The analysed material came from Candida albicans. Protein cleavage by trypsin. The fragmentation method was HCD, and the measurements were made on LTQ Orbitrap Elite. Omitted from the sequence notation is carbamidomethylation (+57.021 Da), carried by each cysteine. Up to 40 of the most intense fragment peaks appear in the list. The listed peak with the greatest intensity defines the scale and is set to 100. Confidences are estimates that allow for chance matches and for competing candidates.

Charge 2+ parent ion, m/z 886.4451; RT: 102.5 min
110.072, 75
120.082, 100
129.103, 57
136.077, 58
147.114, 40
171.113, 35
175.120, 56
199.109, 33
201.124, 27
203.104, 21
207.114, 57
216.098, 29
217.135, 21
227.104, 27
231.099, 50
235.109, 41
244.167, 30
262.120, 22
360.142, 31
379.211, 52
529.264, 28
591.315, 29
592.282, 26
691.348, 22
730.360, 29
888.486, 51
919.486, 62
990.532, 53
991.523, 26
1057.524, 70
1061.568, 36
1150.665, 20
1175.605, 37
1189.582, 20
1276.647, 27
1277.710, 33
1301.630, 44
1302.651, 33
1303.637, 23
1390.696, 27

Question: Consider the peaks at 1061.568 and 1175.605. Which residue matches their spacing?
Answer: A gap of 114.037 fits asparagine (N), residue mass 114.043.

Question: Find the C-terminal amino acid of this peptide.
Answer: Arginine, symbol R.

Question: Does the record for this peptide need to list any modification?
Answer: No modifications to list.

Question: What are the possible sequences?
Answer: SFFNTNAASQISEVTR (confidence 90%)

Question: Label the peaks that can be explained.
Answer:
imm(F) 120.082
y1 175.120
a2 207.114
b2 235.109
y5 591.315
y8 919.486
y9 990.532
y10 1061.568
y11 1175.605
y12 1276.647
y13 1390.696